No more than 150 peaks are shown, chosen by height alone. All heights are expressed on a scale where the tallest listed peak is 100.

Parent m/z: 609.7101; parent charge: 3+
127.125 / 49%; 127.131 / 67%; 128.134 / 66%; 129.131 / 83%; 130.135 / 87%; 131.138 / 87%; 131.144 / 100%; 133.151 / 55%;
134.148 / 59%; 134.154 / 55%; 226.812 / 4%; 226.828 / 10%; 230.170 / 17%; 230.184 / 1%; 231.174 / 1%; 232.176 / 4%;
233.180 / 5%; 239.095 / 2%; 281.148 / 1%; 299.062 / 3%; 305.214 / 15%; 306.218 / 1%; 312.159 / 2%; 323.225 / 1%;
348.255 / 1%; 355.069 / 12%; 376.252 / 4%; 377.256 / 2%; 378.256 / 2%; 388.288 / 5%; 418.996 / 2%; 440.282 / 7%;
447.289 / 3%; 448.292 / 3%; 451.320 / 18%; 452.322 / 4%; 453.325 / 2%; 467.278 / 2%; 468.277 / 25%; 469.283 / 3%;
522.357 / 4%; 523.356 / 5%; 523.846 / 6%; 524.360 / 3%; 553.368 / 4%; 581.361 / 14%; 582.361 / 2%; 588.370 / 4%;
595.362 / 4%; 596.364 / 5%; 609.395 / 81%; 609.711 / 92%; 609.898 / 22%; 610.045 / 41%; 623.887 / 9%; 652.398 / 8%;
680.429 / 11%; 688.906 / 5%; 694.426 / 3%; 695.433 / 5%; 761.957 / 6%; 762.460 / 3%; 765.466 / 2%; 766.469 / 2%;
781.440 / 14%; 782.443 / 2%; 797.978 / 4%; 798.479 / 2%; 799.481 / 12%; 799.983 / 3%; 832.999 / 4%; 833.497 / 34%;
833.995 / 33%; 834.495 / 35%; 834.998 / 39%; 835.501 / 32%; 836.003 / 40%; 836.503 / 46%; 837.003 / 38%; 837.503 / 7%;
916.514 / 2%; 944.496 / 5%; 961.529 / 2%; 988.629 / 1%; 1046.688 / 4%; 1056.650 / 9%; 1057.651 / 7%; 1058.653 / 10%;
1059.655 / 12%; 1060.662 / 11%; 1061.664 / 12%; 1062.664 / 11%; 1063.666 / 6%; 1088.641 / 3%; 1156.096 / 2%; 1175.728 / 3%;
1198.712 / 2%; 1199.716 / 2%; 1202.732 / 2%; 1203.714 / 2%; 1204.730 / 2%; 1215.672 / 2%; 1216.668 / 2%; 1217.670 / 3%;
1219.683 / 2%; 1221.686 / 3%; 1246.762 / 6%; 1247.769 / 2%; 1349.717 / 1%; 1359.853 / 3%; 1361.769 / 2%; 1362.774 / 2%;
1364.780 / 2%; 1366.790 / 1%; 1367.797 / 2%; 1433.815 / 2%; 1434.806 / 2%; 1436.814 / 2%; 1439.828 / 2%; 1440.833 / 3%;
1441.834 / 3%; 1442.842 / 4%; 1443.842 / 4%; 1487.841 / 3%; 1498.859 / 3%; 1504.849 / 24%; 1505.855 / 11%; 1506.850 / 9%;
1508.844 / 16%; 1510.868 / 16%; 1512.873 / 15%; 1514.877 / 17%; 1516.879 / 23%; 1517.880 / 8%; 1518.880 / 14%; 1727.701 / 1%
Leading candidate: (tmtpro)-YIAEYK(tmtpro)K(tmtpro)
Certainty: 99%
Intensity explained: 54%
Cleavages seen: 6 of 6
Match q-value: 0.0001
Organism: Bdellovibrio bacteriovorus
Observed mass: 1826.108 Da
Residues the ladder does not order: none
Identified fragments: reporter ion = 127.125, reporter ion = 127.131, reporter ion = 128.134, reporter ion = 129.131, reporter ion = 130.135, reporter ion = 131.138, reporter ion = 131.144, reporter ion = 133.151, reporter ion = 134.148, reporter ion = 134.154, whole tag = 305.214, whole tag isotope = 306.218, a1 = 440.282, y1 = 451.320, y1 isotope = 452.322, y1 2nd isotope = 453.325, b1 = 468.277, b1 isotope = 469.283, y3 2+ = 523.846, a2 = 553.368, b2 = 581.361, b2 isotope = 582.361, y4 2+ = 588.370, precursor 3+ = 609.711, precursor 3+ isotope = 610.045, y5 2+ = 623.887, b3 = 652.398, y6 2+ = 680.429, b6 2+ = 688.906, b4 = 781.440, b4 isotope = 782.443, a5 = 916.514, b5 = 944.496, y3 = 1046.688, y4 = 1175.728, y5 = 1246.762, y5 isotope = 1247.769, y6 = 1359.853

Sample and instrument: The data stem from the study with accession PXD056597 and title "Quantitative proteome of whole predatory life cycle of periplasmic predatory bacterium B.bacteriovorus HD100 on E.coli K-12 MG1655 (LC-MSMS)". Sample: Bdellovibrio bacteriovorus HD100. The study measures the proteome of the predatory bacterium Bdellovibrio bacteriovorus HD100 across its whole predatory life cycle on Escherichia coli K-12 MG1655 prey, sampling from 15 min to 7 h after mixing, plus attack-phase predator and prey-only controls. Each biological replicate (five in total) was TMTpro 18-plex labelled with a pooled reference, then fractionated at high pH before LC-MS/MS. The sample: strain: HD100 and K-12 MG1655; material: cell pellet; genotype: wild type; medium: Ca/HEPES buffer. The protease here was trypsin. MS used: Orbitrap Fusion Lumos.